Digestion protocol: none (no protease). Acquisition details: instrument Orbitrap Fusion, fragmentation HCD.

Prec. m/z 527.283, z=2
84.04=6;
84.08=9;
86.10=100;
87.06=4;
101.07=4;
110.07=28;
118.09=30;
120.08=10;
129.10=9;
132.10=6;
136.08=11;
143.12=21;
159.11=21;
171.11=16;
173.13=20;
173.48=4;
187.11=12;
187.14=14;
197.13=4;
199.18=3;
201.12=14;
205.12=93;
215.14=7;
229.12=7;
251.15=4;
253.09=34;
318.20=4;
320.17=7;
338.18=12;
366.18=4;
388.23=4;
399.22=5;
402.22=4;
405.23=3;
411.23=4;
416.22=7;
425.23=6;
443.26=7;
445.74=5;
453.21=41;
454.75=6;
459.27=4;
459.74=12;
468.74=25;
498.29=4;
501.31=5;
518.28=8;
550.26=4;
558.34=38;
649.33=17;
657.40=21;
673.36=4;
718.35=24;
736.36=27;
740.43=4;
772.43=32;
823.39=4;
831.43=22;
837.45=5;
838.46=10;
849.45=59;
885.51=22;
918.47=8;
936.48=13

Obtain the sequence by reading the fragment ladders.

From precursor m/z 527.283 and charge 2+, the neutral mass comes to 1052.551 Da.

We read the y series from the C-terminus, starting from water plus a proton (19.018):
y1 118.09: +99.07 = V
y2 205.12: +87.03 = S
y3 318.20: +113.08 = L/I
y4 405.23: +87.03 = S
Step from the last y ion to MH+: 648.33 = a gap, not read here

The b ladder begins at 1.007 (a proton) and is read from the N-terminus:
b2 201.12: +200.11 = a gap that fits L/I + S, or T + V (order open)
b3 338.18: +137.06 = H
b4 453.21: +115.03 = D
b5 550.26: +97.05 = P
b6 649.33: +99.07 = V
b7 736.36: +87.03 = S
b8 849.45: +113.09 = L/I
b9 936.48: +87.03 = S
How far from the last b ion to MH+ minus water? 99.07 = V

So far the sequence reads [200.11]HDPVSLSV, with masses in place of the unread parts. Leu and Ile weigh the same, so both are written L.

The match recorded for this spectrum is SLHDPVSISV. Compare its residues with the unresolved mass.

SL accounts for the 200.11 gap (calc. 200.116).
Its calculated mass is 1052.550 Da, and the precursor gives 1052.551.

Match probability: 99%
Matched peaks: y1 (118.09) | y2 (205.12) | y3 (318.20) | y4 (405.23) | b2 (201.12) | b3 (338.18) | b4 (453.21) | b5 (550.26) | b6 (649.33) | b7 (736.36) | b8 (849.45) | b8++ (425.23) | b9 (936.48) | b9++ (468.74) | y2-H2O (187.11) | b3-H2O (320.17) | b7-H2O (718.35) | b8-H2O (831.43) | b8-H2O++ (416.22) | b9-H2O (918.47) | b9-H2O++ (459.74) | a2 (173.13) | precursor-H2O++ (518.28) | internal PV (197.13) | internal LH (251.15) | internal HD (253.09) | internal LHD (366.18) | immonium L/I (86.10) | immonium H (110.07)